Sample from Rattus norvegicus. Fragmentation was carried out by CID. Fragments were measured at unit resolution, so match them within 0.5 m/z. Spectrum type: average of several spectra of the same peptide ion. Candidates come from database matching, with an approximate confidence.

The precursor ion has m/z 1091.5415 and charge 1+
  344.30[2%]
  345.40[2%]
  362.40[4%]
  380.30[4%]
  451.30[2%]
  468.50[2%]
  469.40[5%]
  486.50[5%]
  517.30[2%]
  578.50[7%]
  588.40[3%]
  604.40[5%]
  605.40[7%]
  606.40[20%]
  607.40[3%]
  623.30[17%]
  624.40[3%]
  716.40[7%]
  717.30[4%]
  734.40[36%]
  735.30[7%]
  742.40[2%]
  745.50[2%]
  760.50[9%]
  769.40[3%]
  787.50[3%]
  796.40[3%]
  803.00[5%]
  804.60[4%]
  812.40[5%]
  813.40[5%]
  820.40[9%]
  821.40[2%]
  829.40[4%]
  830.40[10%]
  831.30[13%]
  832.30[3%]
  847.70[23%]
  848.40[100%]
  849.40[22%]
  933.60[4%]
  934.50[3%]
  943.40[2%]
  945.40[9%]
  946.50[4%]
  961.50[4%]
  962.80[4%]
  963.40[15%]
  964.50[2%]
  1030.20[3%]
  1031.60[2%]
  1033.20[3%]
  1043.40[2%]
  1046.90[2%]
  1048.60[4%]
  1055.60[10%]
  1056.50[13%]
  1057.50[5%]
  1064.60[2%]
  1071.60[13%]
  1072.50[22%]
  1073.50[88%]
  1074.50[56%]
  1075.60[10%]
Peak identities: 606.40 is b5, 607.40 is b5 M+1, 623.30 is y5, 624.40 is y5 M+1, 734.40 is b6, 735.30 is b6 M+1, 760.50 is y6, 820.40 is a7, 830.40 is b7-H2O, 848.40 is b7, 849.40 is b7 M+1, 945.40 is b8, 946.50 is b8 M+1, 1073.50 is p-H2O
Call: MISHHQNPK [0.99]
Modified residues: none; Explained intensity: 51%; Order not fixed by the main ion series: M1-S3